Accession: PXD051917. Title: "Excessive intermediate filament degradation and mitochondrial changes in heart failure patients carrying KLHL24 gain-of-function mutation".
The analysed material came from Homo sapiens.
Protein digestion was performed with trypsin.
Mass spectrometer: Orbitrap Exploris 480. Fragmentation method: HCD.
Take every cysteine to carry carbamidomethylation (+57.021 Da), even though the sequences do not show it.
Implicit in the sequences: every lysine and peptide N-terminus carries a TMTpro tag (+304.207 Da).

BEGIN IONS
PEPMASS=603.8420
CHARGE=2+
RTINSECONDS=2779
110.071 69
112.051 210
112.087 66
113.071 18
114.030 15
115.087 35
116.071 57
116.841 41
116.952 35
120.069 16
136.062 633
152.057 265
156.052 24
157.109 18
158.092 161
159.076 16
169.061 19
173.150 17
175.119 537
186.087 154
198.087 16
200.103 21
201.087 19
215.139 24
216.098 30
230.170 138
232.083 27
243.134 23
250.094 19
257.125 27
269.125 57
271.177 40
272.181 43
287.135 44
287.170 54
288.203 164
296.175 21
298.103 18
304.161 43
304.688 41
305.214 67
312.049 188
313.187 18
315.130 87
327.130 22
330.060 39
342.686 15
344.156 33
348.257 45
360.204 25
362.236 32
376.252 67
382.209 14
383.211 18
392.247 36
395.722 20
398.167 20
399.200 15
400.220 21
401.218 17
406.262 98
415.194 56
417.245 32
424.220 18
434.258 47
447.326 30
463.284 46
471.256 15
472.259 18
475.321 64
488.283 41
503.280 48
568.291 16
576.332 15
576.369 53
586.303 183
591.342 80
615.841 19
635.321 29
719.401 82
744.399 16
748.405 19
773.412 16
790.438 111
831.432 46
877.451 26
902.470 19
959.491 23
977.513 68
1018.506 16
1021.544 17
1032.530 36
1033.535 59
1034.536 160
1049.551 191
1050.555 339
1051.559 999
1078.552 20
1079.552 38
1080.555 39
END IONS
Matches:
1. ASQQAIER (confidence 99%)
Monoisotopic mass: 1205.6689 Da
Bonds covered: 7 of 7
From protein: Disks large homolog 5 (DLG5, Q8TDM6)
Residues: 1774-1781
Organism: Homo sapiens
Assigned peaks: 175.119 [y1]; 304.161 [y2]; 417.245 [y3]; 488.283 [y4]; 744.399 [y6]; 831.432 [y7]; 376.252 [b1]; 463.284 [b2]; 591.342 [b3]; 719.401 [b4]; 790.438 [b5]; 157.109 [y1-H2O]; 158.092 [y1-NH3]; 287.135 [y2-NH3]; 400.220 [y3-NH3]; 471.256 [y4-NH3]; 773.412 [b5-NH3]; 348.257 [a1]; 112.087 [immonium R-NH3]; 305.214 [whole tag]